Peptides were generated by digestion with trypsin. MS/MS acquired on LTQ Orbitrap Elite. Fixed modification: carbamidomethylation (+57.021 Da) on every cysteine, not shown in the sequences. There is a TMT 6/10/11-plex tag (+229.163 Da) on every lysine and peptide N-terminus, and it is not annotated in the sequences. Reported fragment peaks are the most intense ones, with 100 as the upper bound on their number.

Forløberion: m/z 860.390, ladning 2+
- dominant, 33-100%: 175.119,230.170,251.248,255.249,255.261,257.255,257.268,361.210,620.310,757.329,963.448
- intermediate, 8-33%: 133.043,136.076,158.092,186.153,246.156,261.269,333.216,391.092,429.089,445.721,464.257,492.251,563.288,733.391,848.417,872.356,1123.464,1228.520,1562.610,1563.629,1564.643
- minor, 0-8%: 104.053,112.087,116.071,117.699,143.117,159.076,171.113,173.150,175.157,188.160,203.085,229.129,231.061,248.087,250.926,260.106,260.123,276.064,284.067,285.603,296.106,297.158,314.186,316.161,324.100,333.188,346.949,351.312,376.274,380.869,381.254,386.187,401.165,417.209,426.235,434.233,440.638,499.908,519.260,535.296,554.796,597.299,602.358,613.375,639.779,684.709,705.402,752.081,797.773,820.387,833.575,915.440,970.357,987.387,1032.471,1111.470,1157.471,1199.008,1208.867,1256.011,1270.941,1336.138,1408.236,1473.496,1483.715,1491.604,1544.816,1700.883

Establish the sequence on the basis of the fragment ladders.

Since the precursor at m/z 860.390 has charge 2+, its neutral mass is 1718.765 Da.

y ladder as read from the C-terminus, with water plus a proton (19.018) as the base:
y1 175.119: +156.101 = R
y2 246.156: +71.037 = A
y3 333.188: +87.032 = S
y4 434.233: +101.045 = T
y5 597.299: +163.066 = Y
y6 757.329: +160.030 = C(+57.02)
y7 872.356: +115.027 = D
y8 987.387: +115.031 = D
y ion 1228.520: +241.133 = a gap consistent with L/I + Q
From the end of the y ladder to the whole peptide (MH+): 491.25 = a gap consistent with D + F, or M + M, after taking off the terminal +229.16

b ladder from the N-terminus, baseline proton = 1.007:
b1 361.210: +360.203 = M with the terminal +229.16
b2 492.251: +131.041 = M
b3 563.288: +71.037 = A
b4 620.310: +57.022 = G
b5 733.391: +113.081 = L/I
b6 848.417: +115.026 = D
b7 963.448: +115.031 = D

The peptide assignment is MMAGIDDCYTSAR, for which the calculated mass is 1718.763 Da. These steps cannot tell L from I.

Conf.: very high
Peak labels: 104.053 imm. M | 112.087 imm. R-NH3 | 133.043 imm. C(cam) | 136.076 imm. Y | 158.092 y1-NH3+ | 175.119 y1+ | 229.129 y2-NH3+ | 230.170 intact tag | 246.156 y2+ | 260.106 int(MAG) | 260.123 int(TSA) | 316.161 y3-NH3+ | 333.188 y3+ | 333.216 a1+ | 361.210 b1+ | 391.092 int(DDC) | 401.165 int(GIDD) | 417.209 y4-NH3+ | 434.233 y4+ | 464.257 a2+ | 492.251 b2+ | 535.296 a3+ | 563.288 b3+ | 597.299 y5+ | 620.310 b4+ | 705.402 a5+ | 733.391 b5+ | 757.329 y6+ | 848.417 b6+ | 872.356 y7+ | 963.448 b7+ | 970.357 y8-NH3+ | 987.387 y8+ | 1228.520 y11+